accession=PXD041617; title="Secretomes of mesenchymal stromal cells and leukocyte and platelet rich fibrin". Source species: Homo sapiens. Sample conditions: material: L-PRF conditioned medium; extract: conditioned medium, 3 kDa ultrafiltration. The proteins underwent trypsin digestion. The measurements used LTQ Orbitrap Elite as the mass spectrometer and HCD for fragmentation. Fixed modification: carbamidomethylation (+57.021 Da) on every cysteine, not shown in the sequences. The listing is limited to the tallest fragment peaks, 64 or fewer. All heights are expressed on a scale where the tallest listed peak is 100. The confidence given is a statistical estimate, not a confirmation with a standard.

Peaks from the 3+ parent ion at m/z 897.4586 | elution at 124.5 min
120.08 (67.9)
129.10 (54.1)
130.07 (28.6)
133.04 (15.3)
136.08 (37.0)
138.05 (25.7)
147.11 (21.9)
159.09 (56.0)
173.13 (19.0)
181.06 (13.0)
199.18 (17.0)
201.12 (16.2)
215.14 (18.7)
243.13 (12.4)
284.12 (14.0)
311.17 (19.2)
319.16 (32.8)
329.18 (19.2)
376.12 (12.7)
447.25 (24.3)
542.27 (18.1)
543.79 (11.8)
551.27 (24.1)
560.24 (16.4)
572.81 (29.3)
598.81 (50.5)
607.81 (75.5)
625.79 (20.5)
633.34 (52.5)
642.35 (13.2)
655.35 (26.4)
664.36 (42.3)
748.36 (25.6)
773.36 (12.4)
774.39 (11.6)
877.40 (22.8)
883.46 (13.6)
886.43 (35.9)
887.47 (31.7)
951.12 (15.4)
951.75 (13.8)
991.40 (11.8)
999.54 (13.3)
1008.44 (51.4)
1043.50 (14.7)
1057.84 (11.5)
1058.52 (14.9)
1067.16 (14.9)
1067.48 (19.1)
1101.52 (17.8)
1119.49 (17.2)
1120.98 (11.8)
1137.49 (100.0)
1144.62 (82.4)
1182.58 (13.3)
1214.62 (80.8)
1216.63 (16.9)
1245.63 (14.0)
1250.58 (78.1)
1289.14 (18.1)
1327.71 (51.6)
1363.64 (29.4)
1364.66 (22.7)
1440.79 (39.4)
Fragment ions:
147.11	y1+ +K
319.16	y3+ +GD
447.25	y4+ +K
633.34	y5+ +W
748.36	y6+ +D
877.40	y7+ +E
1008.44	y8+ +M
1137.49	y9+ +E
1250.58	y10+ +I
625.79	y10++
1363.64	y11+ +L
1245.63	y21++
1289.14	y22++ +S
201.12	b2+ +IS
329.18	b3+ +Q
887.47	b8+
1214.62	b11+ +PTE
607.81	b11++
1327.71	b12+ +L
664.36	b12++
1440.79	b13+ +L
129.10	y1-H2O+
991.40	y8-NH3+
1119.49	y9-H2O+
560.24	y9-H2O++
311.17	b3-H2O+
598.81	b11-H2O++
655.35	b12-H2O++
173.13	a2+
215.14	int LT
243.13	int EL
376.12	int MED
159.09	Imm-W
Match: ISQLTRMGPTELLIEMEDWKGDK, probability 0.99
Elemental formula: C117H192N30O38S2
Theoretical neutral mass: 2689.3455 Da
Error: +3.1 ppm
Backbone bonds with an ion: 15 of 22
Taxon: Homo sapiens
Neutral mass: 2689.354 Da
Stretches of unproven order: L4-G8, P9-E11, G21-D22